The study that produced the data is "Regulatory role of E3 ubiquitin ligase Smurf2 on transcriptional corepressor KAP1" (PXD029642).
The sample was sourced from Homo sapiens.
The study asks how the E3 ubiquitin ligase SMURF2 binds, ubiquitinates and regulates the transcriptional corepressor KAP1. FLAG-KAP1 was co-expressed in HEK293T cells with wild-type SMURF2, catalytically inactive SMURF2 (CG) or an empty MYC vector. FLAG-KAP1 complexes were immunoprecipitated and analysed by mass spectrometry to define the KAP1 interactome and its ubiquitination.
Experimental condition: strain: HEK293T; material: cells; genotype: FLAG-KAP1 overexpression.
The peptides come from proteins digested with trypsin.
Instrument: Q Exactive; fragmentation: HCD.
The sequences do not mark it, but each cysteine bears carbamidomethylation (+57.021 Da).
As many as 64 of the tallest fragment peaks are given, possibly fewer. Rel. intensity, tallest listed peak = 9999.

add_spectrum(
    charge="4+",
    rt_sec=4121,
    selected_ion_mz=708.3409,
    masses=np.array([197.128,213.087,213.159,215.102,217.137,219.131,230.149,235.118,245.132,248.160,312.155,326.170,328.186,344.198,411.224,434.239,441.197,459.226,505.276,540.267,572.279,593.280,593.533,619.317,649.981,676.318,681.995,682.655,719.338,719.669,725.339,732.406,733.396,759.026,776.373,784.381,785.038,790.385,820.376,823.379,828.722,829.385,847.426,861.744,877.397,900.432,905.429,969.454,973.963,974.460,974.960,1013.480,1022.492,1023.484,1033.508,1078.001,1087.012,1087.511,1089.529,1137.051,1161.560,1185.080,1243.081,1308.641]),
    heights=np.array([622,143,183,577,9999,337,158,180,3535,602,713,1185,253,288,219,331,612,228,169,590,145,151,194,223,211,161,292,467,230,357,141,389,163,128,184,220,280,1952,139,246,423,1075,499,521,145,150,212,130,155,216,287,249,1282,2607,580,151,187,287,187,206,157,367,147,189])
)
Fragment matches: 248.160 (y2 +TK), 434.239 (y3 +W), 505.276 (y4 +A), 619.317 (y5 +N), 732.406 (y6 +L), 847.426 (y7 +D), 1033.508 (y8 +W), 1161.560 (y9 +Q), 1308.641 (y10 +F), 759.026 (y18+++), 900.432 (y22+++), 245.132 (b2 +MI), 344.198 (b3 +V), 459.226 (b4 +D), 784.381 (b7 +PVE), 861.744 (b21+++), 230.149 (y2-H2O), 572.279 (y9-H2O++), 217.137 (a2), 197.128 (PV internal), 213.087 (DP internal), 213.159 (IV internal), 215.102 (VD internal), 235.118 (PH internal), 312.155 (VDP internal), 326.170 (PVE internal), 328.186 (IVD internal), 411.224 (VDPV internal), 441.197 (DPVE internal)
Proposed peptides:
1. MIVDPVEPHGEM(ox)K(carb)FQWDLNAWTK: 0.65
2. MIVDPVEPH(ox)GEMK(carb)FQWDLNAWTK: 0.10
The site of the modification is ambiguous.